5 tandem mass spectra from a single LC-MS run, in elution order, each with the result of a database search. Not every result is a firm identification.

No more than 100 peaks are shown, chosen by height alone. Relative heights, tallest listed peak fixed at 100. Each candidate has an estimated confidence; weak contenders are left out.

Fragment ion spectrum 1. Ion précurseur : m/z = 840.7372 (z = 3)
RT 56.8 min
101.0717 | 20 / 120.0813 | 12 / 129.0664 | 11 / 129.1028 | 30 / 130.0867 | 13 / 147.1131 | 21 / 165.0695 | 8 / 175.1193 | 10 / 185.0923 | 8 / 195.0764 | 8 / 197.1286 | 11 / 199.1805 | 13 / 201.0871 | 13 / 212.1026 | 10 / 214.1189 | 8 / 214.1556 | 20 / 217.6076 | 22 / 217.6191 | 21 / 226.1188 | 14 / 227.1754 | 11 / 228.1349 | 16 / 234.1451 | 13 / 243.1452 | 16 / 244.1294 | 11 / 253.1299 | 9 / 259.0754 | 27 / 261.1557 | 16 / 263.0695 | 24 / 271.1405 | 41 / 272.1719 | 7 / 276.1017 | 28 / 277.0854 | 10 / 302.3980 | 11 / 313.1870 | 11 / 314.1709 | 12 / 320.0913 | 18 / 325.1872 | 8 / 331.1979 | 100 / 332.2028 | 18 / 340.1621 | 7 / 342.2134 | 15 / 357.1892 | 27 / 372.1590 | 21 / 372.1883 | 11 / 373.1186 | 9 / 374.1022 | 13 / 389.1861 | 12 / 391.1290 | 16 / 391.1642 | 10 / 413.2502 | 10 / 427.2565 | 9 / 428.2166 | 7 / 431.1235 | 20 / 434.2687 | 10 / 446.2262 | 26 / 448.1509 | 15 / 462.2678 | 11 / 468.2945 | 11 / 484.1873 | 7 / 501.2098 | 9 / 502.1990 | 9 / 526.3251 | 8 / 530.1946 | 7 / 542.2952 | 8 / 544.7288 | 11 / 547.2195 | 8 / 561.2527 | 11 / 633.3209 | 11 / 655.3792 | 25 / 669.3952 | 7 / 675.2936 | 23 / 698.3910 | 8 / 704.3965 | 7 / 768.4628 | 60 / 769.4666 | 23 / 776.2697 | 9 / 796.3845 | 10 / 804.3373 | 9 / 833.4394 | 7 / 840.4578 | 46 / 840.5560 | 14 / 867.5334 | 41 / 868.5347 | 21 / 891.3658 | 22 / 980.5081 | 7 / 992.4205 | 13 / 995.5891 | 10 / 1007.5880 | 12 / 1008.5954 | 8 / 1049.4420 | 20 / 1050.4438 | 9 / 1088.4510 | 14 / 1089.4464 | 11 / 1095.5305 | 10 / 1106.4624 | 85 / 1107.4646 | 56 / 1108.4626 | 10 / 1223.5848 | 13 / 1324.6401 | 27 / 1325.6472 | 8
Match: VK(gg)AELLVQM(ox)DGVGGTSENDDPSK via the M+1 peak
Assignment confidence: 0.99
Elemental formula: C103H171N29O42S; Bonds covered: 18 of 22; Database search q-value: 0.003; Observed mass: 2519.190 Da (M+1 peak)
Peak identities: 101.0717: immonium Q, 129.1028: y1-H2O+, 130.0867: y1-NH3+, 147.1131: y1+, 185.0923: internal PS, 199.1805: internal LL-CO, 201.0871: internal AE, 214.1189: internal GVG, 227.1754: internal LL, 228.1349: internal VQ, 234.1451: y2+, 263.0695: internal M(ox)D, 271.1405: internal GVGG, 276.1017: internal QM(ox), 313.1870: y3-H2O+, 314.1709: y3-NH3+, 320.0913: internal M(ox)DG, 325.1872: b2-NH3+, 331.1979: y3+, 332.2028: y3+ isotope, 342.2134: b2+, 391.1290: internal QM(ox)D, 413.2502: b3+, 427.2565: internal AELL, 428.2166: y4-H2O+, 434.2687: b7++, 446.2262: y4+, 448.1509: internal QM(ox)DG, 542.2952: b4+, 544.7288: y11-H2O++, 561.2527: y5+, 655.3792: b5+, 675.2936: y6+, 768.4628: b6+, 769.4666: b6+ isotope, 804.3373: y7+, 867.5334: b7+, 868.5347: b7+ isotope, 891.3658: y8+, 992.4205: y9+, 995.5891: b8+, 1049.4420: y10+, 1050.4438: y10+ isotope, 1088.4510: y11-H2O+, 1089.4464: y11-H2O+ isotope, 1106.4624: y11+, 1107.4646: y11+ isotope, 1108.4626: y11+ 2nd isotope

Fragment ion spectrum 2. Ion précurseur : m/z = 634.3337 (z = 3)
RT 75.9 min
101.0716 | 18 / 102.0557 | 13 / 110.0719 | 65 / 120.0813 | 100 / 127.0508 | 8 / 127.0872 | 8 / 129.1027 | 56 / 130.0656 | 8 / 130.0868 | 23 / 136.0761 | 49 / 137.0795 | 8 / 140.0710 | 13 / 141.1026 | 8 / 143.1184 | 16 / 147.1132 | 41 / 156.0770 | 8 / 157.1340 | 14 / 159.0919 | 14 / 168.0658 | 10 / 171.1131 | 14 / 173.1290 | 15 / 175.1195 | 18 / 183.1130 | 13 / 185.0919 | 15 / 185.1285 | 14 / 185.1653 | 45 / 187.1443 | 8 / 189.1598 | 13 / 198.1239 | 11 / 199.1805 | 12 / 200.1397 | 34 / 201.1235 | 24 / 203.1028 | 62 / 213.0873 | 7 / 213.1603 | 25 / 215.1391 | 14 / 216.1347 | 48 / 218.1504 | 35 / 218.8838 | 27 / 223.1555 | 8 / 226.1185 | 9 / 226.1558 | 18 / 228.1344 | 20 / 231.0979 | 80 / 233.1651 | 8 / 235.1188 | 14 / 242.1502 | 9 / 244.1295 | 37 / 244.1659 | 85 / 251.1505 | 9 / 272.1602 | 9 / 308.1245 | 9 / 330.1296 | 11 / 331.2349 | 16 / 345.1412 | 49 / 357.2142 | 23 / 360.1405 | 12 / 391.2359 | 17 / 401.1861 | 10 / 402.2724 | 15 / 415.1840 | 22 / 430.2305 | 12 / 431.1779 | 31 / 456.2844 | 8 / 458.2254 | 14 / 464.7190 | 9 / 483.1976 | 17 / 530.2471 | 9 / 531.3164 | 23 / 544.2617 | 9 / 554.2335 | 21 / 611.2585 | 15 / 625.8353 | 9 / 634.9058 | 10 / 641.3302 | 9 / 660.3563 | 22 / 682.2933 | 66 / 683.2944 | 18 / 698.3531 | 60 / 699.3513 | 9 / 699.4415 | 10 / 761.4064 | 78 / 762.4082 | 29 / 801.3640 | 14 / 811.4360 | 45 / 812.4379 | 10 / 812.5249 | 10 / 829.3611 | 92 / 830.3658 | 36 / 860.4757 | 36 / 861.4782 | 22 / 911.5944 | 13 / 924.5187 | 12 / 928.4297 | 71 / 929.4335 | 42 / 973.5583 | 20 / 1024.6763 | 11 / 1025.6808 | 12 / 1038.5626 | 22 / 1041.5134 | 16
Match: (cam)-NSSHAGAFVIVTEEAIAK
Assignment confidence: 0.50
Alternative assignments: NSSH(cam)AGAFVIVTEEAIAK, 0.20
These differ only in where the modification sits.
Observed mass: 1899.979 Da
Peak identities under the best match: 102.0557: immonium E, 110.0719: immonium H, 120.0813: immonium F, 129.1027: y1-H2O+, 130.0868: y1-NH3+, 147.1132: y1+, 200.1397: y2-H2O+, 201.1235: y2-NH3+, 218.1504: y2+, 330.1296: internal EEA, 331.2349: y3+, 360.1405: internal TEE, 402.2724: y4+, 415.1840: b8++, 431.1779: internal TEEA, 464.7190: b9++, 483.1976: b4+, 531.3164: y5+, 554.2335: b5+, 611.2585: b6+, 660.3563: y6+, 682.2933: b7+, 683.2944: b7+ isotope, 761.4064: y7+, 762.4082: y7+ isotope, 801.3640: a8+, 829.3611: b8+, 830.3658: b8+ isotope, 860.4757: y8+, 861.4782: y8+ isotope, 928.4297: b9+, 929.4335: b9+ isotope, 973.5583: y9+, 1041.5134: b10+

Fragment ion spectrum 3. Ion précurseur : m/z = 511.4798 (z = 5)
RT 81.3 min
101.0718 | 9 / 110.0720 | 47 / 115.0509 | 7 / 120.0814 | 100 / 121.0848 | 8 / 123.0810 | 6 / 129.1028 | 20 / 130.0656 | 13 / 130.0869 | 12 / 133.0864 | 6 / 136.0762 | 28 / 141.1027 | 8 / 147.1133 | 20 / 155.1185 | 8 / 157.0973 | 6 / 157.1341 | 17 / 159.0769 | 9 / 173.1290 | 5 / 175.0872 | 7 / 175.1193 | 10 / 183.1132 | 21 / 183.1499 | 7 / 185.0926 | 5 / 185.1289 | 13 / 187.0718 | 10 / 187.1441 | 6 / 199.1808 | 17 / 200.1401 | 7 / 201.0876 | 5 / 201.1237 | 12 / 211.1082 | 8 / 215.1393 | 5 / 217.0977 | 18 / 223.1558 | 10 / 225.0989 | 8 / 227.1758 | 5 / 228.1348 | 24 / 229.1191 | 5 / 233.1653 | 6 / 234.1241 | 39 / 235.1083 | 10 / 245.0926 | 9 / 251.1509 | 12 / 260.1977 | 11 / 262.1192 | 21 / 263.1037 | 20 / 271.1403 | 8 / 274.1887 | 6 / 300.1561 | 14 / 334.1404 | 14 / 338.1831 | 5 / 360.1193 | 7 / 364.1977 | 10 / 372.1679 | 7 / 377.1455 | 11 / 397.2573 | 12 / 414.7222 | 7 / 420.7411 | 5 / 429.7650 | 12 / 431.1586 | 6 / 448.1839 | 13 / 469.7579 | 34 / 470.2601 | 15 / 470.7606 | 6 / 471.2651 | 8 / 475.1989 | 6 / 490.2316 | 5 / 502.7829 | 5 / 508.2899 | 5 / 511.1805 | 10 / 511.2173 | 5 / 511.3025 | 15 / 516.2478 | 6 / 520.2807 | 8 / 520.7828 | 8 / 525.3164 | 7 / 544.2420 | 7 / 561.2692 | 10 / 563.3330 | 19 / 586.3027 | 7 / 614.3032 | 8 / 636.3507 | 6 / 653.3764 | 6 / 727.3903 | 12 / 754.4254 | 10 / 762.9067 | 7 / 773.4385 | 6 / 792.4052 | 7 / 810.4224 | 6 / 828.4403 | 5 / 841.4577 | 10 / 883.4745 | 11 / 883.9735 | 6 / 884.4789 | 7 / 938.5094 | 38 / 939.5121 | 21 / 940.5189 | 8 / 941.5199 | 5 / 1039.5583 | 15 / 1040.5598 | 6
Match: INFDALLK(gg)FSHITPSTQQHLK via the M+1 peak
Assignment confidence: 0.99
Elemental formula: C116H182N32O33; Bonds covered: 13 of 20; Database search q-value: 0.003; Observed mass: 2552.363 Da (M+1 peak)
Peak identities: 101.0718: immonium Q, 110.0720: immonium H, 120.0814: immonium F, 121.0848: immonium F isotope, 129.1028: y1-H2O+, 130.0869: y1-NH3+, 147.1133: y1+, 200.1401: a2+, 211.1082: b2-NH3+, 228.1348: b2+, 260.1977: y2+, 300.1561: internal DAL, 334.1404: internal FDA, 338.1831: internal SHI, 372.1679: internal FSH, 377.1455: internal NFD, 397.2573: y3+, 448.1839: internal NFDA, 469.7579: y8++, 470.2601: y8++ isotope, 470.7606: y8++ 2nd isotope, 490.2316: b4+, 508.2899: y4-NH3+, 520.2807: y9++, 520.7828: y9++ isotope, 525.3164: y4+, 544.2420: b5-NH3+, 561.2692: b5+, 614.3032: internal K(gg)FSH, 636.3507: y5-NH3+, 653.3764: y5+, 754.4254: y6+, 841.4577: y7+, 883.4745: y14++, 883.9735: y14++ isotope, 884.4789: y14++ 2nd isotope, 938.5094: y8+, 939.5121: y8+ isotope, 940.5189: y8+ 2nd isotope, 941.5199: y8+ 3rd isotope, 1039.5583: y9+, 1040.5598: y9+ isotope

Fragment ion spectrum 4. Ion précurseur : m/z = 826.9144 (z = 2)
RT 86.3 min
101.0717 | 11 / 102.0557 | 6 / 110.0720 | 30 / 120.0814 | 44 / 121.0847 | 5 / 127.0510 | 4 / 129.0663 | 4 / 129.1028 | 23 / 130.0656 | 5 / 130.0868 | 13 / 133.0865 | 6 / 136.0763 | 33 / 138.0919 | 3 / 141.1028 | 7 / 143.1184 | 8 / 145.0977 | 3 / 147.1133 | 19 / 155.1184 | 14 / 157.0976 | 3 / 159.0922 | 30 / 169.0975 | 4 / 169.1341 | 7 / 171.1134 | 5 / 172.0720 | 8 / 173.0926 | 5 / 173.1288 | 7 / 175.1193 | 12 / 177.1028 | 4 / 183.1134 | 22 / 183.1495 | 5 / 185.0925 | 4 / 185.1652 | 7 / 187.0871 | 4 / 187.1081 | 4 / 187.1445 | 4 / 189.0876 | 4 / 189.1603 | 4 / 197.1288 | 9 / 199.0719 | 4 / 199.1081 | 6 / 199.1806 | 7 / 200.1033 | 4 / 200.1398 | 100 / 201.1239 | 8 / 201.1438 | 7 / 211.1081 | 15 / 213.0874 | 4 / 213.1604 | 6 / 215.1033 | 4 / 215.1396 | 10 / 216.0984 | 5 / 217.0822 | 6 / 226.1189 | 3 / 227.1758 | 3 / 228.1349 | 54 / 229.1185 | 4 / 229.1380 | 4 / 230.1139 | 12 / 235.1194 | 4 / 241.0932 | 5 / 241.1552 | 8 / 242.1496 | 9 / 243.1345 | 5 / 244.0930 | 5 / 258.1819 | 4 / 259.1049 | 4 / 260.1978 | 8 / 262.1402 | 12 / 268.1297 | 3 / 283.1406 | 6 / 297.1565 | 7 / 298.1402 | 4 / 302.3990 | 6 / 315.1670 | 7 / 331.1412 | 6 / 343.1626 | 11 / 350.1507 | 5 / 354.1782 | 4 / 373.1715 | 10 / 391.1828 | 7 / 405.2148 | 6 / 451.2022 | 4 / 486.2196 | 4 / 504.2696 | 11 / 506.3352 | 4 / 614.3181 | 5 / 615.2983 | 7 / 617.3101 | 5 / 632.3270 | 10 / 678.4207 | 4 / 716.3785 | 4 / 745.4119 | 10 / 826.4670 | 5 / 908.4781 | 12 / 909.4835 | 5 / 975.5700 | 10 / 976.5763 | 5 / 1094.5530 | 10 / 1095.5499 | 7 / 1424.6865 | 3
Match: NLSGWWYIQIEDK via the M+1 peak
Assignment confidence: 0.99
Elemental formula: C78H110N18O22; Bonds covered: 10 of 12; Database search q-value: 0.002; Observed mass: 1651.814 Da (M+1 peak)
Peak identities: 101.0717: immonium Q, 102.0557: immonium E, 129.1028: y1-H2O+, 130.0868: y1-NH3+, 136.0763: immonium Y, 147.1133: y1+, 159.0922: immonium W, 173.1288: internal LS-CO, 183.1134: internal LS-H2O, 200.1398: a2+, 201.1239: internal LS, 201.1438: a2+ isotope, 211.1081: b2-NH3+, 215.1396: internal IE-CO, 228.1349: b2+, 229.1380: b2+ isotope, 242.1496: internal IQ, 243.1345: internal IE, 262.1402: y2+, 297.1565: b3-H2O+, 298.1402: b3-NH3+, 315.1670: b3+, 331.1412: internal SGW, 350.1507: internal WY, 354.1782: b4-H2O+, 373.1715: y3-H2O+, 391.1828: y3+, 405.2148: internal YIQ, 486.2196: internal QIED, 504.2696: y4+, 614.3181: y5-H2O+, 615.2983: y5-NH3+, 632.3270: y5+, 745.4119: y6+, 908.4781: y7+, 909.4835: y7+ isotope, 1094.5530: y8+, 1095.5499: y8+ isotope, 1424.6865: y11+

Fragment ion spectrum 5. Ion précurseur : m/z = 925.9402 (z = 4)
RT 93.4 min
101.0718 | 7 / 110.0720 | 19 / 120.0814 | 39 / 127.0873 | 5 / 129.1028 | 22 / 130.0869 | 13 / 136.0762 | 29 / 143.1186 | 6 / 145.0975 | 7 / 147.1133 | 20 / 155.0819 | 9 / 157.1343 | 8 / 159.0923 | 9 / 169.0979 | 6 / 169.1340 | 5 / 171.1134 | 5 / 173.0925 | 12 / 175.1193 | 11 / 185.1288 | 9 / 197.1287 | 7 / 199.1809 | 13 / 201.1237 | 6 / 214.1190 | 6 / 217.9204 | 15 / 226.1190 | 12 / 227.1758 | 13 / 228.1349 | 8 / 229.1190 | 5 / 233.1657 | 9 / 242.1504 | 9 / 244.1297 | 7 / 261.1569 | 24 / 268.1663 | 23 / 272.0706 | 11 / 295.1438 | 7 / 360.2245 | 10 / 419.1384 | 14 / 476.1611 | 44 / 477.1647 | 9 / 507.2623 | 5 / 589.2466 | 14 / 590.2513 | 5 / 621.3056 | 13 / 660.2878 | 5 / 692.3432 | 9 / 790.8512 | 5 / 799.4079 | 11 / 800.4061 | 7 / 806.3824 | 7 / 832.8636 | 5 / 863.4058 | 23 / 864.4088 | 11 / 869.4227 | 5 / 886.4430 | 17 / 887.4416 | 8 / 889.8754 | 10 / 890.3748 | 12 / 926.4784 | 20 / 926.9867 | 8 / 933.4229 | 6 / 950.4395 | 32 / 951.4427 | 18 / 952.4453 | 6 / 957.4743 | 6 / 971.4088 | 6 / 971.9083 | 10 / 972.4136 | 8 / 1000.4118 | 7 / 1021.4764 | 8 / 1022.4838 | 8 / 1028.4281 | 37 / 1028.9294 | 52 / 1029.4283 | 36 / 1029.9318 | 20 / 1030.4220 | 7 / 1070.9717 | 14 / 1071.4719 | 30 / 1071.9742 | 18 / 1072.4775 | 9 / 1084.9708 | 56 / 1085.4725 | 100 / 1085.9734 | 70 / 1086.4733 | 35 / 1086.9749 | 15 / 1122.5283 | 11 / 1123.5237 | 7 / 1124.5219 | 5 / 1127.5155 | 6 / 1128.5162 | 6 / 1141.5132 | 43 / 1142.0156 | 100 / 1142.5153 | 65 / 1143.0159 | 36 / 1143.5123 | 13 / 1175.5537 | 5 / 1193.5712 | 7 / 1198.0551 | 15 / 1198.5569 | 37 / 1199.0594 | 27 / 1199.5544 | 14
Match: C(cam)Q(-nh3)FGLAQEC(cam)LHHAQDYGGLLLLATASGNANM(ox)VNK
Assignment confidence: 0.75
Observed mass: 3699.732 Da
Peak identities: 101.0718: immonium Q, 110.0720: immonium H, 120.0814: immonium F, 129.1028: y1-H2O+, 130.0869: y1-NH3+, 136.0762: immonium Y, 143.1186: internal GL-CO, 145.0975: internal AT-CO, 147.1133: y1+, 155.0819: internal AT-H2O, 157.1343: internal LA-CO, 171.1134: internal GL, 173.0925: internal AT, 185.1288: internal LA, 199.1809: internal LL-CO, 214.1190: internal VN, 227.1758: internal LL, 228.1349: internal GGL, 242.1504: internal GLA, 244.1297: y2-NH3+, 261.1569: y2+, 272.0706: b2+, 360.2245: y3+, 419.1384: b3+, 476.1611: b4+, 477.1647: b4+ isotope, 507.2623: y4+, 589.2466: b5+, 590.2513: b5+ isotope, 621.3056: y5+, 660.2878: b6+, 692.3432: y6+, 799.4079: y8-CH4SO+, 800.4061: y8-CH4SO+ isotope, 806.3824: y7+, 863.4058: y8+, 864.4088: y8+ isotope, 886.4430: y9-CH4SO+, 887.4416: y9-CH4SO+ isotope, 889.8754: b15++, 890.3748: b15++ isotope, 950.4395: y9+, 951.4427: y9+ isotope, 952.4453: y9+ 2nd isotope, 957.4743: y10-CH4SO+, 971.4088: b16++, 971.9083: b16++ isotope, 972.4136: b16++ 2nd isotope, 1021.4764: y10+, 1022.4838: y10+ isotope, 1028.4281: b18++, 1028.9294: b18++ isotope, 1029.4283: b18++ 2nd isotope, 1029.9318: b18++ 3rd isotope, 1084.9708: b19++, 1085.4725: b19++ isotope, 1085.9734: b19++ 2nd isotope, 1086.4733: b19++ 3rd isotope, 1122.5283: y11+, 1123.5237: y11+ isotope, 1124.5219: y11+ 2nd isotope, 1141.5132: b20++, 1142.0156: b20++ isotope, 1142.5153: b20++ 2nd isotope, 1143.0159: b20++ 3rd isotope, 1175.5537: y12-H2O+, 1193.5712: y12+, 1198.0551: b21++, 1198.5569: b21++ isotope, 1199.0594: b21++ 2nd isotope, 1199.5544: b21++ 3rd isotope

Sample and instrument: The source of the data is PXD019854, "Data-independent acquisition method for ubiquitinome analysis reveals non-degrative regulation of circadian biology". The sample material stems from Homo sapiens. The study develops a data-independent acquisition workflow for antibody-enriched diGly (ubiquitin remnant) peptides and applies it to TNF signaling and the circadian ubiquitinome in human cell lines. Experimental condition: strain: U2OS; material: cells; treatment: MG132 (proteasome inhibitor); dose: 10 µM; time: 4 h; medium: DMEM with 10% fetal bovine serum; extract: diGly (K-ε-GG) antibody enrichment; fraction: pool P1. Digestion: trypsin. Measured on Q Exactive (HCD).